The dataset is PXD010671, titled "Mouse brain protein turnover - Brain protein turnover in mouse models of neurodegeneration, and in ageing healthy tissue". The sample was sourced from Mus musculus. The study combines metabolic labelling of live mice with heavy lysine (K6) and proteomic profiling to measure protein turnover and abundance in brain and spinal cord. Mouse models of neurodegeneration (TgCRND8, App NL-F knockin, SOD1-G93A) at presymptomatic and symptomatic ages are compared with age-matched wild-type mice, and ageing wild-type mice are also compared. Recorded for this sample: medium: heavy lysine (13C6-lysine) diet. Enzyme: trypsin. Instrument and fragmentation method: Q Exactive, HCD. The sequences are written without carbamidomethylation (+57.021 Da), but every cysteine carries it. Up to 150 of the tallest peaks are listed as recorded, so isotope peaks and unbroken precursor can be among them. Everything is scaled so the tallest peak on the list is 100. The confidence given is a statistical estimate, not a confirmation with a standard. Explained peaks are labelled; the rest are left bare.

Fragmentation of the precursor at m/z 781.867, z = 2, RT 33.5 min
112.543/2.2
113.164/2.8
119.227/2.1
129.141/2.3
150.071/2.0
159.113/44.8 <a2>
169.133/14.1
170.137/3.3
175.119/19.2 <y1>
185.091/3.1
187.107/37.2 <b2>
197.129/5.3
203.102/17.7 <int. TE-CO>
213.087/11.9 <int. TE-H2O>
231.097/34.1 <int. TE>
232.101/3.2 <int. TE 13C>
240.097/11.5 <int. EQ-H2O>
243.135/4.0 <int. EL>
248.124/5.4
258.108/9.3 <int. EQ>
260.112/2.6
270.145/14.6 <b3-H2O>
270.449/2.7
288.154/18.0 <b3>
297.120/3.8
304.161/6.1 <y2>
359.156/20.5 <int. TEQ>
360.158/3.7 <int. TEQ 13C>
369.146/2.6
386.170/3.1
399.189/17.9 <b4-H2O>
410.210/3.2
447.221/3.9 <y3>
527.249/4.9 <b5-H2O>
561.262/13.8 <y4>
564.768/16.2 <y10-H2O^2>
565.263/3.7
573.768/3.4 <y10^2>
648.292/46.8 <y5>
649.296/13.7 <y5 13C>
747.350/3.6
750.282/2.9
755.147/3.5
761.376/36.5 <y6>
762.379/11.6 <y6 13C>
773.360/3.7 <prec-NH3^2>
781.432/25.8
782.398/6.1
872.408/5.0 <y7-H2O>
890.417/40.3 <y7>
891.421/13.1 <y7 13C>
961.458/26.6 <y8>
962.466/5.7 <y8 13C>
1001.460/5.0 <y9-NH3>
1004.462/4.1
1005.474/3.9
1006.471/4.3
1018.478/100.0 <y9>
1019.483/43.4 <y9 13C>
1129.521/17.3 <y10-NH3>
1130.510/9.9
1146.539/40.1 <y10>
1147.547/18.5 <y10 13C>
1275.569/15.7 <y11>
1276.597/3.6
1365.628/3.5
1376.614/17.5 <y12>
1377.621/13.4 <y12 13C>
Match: SVTEQGAELSNE[Methyl]ER
Posterior probability: 85%
Bonds covered: 12 of 13
Measured neutral mass: 1561.719 Da
Residues the ladder does not order: S1-V2